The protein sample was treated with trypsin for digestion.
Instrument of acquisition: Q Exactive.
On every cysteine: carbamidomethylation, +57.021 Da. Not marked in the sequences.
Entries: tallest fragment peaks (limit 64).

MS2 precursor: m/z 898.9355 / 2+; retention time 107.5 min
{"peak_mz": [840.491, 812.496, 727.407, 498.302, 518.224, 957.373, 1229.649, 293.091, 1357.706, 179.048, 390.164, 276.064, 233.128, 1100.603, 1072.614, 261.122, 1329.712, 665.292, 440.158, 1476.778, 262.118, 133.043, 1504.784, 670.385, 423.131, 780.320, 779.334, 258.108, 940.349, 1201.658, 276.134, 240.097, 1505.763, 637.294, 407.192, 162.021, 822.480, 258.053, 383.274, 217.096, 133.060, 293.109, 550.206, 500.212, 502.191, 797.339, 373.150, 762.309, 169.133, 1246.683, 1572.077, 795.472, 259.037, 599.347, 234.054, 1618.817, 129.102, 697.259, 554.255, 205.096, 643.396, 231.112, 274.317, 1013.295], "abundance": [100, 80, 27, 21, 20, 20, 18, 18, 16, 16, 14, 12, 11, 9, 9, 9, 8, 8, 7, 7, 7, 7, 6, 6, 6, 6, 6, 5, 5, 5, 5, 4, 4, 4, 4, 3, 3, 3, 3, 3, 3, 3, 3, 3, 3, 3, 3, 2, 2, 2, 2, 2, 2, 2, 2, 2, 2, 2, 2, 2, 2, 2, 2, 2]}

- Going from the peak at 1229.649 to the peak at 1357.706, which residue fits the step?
  For a gap of 128.057, the match is glutamine (Q), with residue mass 128.059.

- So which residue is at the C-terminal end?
  C (cysteine).

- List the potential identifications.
  - RLLDTAGIPYEQFNC (confidence 99%)

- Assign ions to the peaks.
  {"imm C(cam)": 133.043, "y(1)": 179.048, "internal-PY-CO": 233.128, "internal-EQ-H2O": 240.097, "internal-EQ": 258.108, "internal-PY": 261.122, "internal-FN": 262.118, "y(2)-NH3": 276.064, "internal-QF": 276.134, "y(2)": 293.091, "b(3)": 383.274, "internal-PYE": 390.164, "y(3)-NH3": 423.131, "y(3)": 440.158, "b(4)": 498.302, "internal-PYEQ": 518.224, "y(4)-H2O": 550.206, "b(5)": 599.347, "internal-PYEQF": 665.292, "b(6)": 670.385, "y(5)": 697.259, "b(7)": 727.407, "internal-PYEQFN": 779.334, "a(8)": 812.496, "b(8)-H2O": 822.480, "b(8)": 840.491, "y(7)-NH3": 940.349, "y(7)": 957.373, "a(10)": 1072.614, "b(10)": 1100.603, "a(11)": 1201.658, "b(11)": 1229.649, "a(12)": 1329.712, "b(12)": 1357.706, "a(13)": 1476.778, "b(13)": 1504.784, "b(14)": 1618.817}

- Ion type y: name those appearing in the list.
  y1, y2, y3, y5 and y7.

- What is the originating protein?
  Deoxycytidylate deaminase (LOC115581070, A0A671W2G8), residues 127 to 141.

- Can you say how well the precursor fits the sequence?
  The m/z calculates to 898.9354, so the error is +0.1 ppm.